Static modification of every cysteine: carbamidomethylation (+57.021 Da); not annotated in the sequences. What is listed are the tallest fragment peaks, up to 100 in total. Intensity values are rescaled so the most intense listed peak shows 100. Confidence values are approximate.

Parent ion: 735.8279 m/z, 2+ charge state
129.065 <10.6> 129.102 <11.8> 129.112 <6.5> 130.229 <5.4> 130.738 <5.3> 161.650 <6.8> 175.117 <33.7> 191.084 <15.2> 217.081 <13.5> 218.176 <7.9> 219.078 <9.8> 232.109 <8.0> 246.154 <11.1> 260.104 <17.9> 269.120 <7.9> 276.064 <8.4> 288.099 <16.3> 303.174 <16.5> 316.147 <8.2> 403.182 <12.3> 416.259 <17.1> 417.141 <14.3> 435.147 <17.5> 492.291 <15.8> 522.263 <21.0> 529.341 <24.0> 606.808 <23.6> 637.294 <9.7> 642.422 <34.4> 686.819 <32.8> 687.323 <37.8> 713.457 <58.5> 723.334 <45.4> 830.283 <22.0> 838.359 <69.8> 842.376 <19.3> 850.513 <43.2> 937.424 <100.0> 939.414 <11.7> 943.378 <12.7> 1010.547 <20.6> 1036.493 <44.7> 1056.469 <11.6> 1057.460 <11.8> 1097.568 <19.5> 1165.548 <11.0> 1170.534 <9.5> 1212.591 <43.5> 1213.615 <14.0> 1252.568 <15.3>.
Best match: MSSEVVDSNPYSR [0.99]
Formula: C60H95N17O24S
Theoretical neutral mass: 1469.6457 Da
Precursor error: -3.0 ppm
Backbone bonds with an ion: 8 of 12
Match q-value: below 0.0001
From protein: Ubiquitin-like modifier-activating enzyme 5 (UBA5, Q9GZZ9)
Precursor neutral mass: 1469.641 Da
Order taken from the database: M1-S2, S8-N9, P10-S12
Identified fragments:
129.112	immonium R
175.117	y(1)
191.084	a(2)
219.078	b(2)
288.099	b(3)-H2O
316.147	int(SEV)
417.141	b(4)-H2O
435.147	b(4)
522.263	y(4)
723.334	y(6)
838.359	y(7)
937.424	y(8)
1036.493	y(9)
1165.548	y(10)
1252.568	y(11)

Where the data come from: The sample was prepared from Homo sapiens. Conditions of this sample: material: retinal pigment epithelium, organelle-enriched fraction; clinical group: early AMD (Minnesota Grading System stage 2). Protease: trypsin. The spectra were recorded on Orbitrap Fusion Lumos.